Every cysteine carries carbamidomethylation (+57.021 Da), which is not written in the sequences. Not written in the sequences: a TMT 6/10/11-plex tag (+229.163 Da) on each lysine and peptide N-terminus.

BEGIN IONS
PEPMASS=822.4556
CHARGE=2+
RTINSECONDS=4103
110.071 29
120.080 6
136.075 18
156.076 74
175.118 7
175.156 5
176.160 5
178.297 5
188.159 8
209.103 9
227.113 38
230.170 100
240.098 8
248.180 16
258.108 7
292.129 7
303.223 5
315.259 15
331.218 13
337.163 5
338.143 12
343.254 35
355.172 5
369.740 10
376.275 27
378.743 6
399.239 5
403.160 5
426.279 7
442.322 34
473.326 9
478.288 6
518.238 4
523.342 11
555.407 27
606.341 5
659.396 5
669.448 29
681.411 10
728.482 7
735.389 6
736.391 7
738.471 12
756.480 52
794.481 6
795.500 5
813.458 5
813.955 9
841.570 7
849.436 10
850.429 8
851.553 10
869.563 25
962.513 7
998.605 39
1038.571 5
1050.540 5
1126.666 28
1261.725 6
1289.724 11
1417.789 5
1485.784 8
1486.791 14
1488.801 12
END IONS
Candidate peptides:
1. IVLNSIEQYQAH	confident
Theoretical neutral mass: 1642.8882 Da
Error: +5.2 ppm
Bond coverage: 11 of 11
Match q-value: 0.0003
Measured neutral mass: 1642.897 Da
Termini: one end was not made by the enzyme
Interpreted peaks: 110.071 = imm(H), 136.075 = imm(Y), 156.076 = y1, 209.103 = y2-18, 227.113 = y2, 230.170 = whole tag, 240.098 = internal EQ-18, 258.108 = internal EQ, 292.129 = internal QY, 315.259 = a1, 337.163 = y3-18, 338.143 = y3-17, 343.254 = b1, 355.172 = y3, 442.322 = b2, 518.238 = y4, 555.407 = b3, 669.448 = b4, 728.482 = a5, 738.471 = b5-18, 756.480 = b5, 841.570 = a6, 851.553 = b6-18, 869.563 = b6, 998.605 = b7, 1126.666 = b8, 1261.725 = a9, 1289.724 = b9, 1417.789 = b10

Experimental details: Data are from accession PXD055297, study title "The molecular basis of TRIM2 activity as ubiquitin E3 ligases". The study's record names Homo sapiens and Mus musculus. Experimental condition: method: TMT isobaric labelling, high pH reversed-phase fractionation, nanoLC-MS/MS DDA; fraction: fraction 3. Digestion protease: trypsin. The technique used to fragment the peptides was HCD.